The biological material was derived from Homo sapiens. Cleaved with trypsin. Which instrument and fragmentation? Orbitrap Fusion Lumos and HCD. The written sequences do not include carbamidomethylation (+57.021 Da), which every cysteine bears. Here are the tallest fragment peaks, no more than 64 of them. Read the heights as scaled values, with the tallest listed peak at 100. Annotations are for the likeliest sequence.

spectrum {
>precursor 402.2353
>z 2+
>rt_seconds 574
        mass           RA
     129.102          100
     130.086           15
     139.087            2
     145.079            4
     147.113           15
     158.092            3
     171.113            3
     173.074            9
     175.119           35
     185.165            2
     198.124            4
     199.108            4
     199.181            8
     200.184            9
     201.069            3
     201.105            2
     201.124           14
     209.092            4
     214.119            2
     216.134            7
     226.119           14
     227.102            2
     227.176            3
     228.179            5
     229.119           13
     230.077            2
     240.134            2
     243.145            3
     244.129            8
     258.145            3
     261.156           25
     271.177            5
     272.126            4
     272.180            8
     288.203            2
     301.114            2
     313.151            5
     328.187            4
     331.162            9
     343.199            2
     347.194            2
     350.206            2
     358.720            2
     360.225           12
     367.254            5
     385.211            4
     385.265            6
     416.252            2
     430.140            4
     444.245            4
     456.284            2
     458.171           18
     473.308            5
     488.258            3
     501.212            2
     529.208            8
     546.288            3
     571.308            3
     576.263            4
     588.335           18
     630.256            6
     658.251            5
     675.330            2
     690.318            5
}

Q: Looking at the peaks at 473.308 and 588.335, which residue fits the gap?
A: Difference 115.027, in line with aspartate (D) (residue mass 115.027).

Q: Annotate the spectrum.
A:
129.102 → y1-H2O
261.156 → y2
588.335 → y5
130.086 → y1-NH3
147.113 → y1
360.225 → y3
331.162 → b3
244.129 → y2-NH3
216.134 → b2
473.308 → y4
313.151 → b3-H2O
328.187 → internal DIV
444.245 → b4
198.124 → b2-H2O
199.108 → b2-NH3
571.308 → y5-NH3
243.145 → y2-H2O
416.252 → a4
358.720 → y6^2
343.199 → y3-NH3
350.206 → y6-NH3^2
456.284 → y4-NH3

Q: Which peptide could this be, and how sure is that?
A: SKDIVNK
How sure: firm, 99%
Next best: none close